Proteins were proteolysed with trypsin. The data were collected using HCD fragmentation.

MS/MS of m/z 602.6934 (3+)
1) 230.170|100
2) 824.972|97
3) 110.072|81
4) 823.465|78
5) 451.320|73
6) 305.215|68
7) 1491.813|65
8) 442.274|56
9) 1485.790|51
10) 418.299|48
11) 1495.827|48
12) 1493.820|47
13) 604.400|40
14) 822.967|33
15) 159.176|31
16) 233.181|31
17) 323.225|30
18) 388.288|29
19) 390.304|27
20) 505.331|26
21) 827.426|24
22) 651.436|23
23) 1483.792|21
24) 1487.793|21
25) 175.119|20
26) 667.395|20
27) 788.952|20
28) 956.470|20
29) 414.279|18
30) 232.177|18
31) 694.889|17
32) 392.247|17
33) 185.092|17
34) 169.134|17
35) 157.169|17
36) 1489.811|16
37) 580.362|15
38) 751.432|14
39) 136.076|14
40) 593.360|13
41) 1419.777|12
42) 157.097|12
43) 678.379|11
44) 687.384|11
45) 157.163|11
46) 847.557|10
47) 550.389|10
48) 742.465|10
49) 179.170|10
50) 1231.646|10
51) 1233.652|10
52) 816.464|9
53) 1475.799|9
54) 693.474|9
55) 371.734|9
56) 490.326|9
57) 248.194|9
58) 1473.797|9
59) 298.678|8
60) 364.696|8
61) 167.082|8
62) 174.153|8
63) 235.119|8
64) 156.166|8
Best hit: [TMTpro]-IK[TMTpro]EC[Carbamidomethyl]SEK[TMTpro]
Match probability: 99%
Other candidates: none in contention
Monoisotopic mass: 1805.0539 Da
Error: +2.5 ppm
Cleavages seen: 6 of 6
Species: Homo sapiens
Precursor neutral mass: 1805.058 Da
Residues whose order the peaks leave open: none
Fragment annotation: 451.320 is y1+, 305.215 is intact tag, 418.299 is b1+, 390.304 is a1+, 827.426 is y4+, 667.395 is y3+, 956.470 is y5+, 694.889 is y6++, 580.362 is y2+, 678.379 is b6++, 490.326 is b3++